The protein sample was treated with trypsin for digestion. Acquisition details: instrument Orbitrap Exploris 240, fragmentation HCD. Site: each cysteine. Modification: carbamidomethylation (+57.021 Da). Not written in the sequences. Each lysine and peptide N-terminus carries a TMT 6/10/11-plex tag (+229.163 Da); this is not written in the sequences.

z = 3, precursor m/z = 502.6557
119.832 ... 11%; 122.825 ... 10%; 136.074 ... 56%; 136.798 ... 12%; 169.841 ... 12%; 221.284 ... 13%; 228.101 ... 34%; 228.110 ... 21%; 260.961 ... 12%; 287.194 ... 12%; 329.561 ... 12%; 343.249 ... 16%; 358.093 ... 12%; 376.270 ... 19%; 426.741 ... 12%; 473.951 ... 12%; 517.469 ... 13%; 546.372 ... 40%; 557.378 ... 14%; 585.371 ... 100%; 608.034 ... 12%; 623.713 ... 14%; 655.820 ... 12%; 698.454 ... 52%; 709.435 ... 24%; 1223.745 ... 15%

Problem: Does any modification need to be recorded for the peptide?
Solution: No reportable modification.

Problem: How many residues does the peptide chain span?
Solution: Length: 9 residues.

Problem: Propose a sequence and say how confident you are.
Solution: LLELVYGIK
Confidence: firm, 99%

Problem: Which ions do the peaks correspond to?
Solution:
| m/z | ion |
|---|---|
| 136.074 | Imm-Y |
| 343.249 | b1 |
| 376.270 | y1 |
| 546.372 | y3 |
| 557.378 | a3 |
| 585.371 | b3 |
| 698.454 | b4 |
| 709.435 | y4 |

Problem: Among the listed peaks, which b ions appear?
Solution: b1, b3 and b4.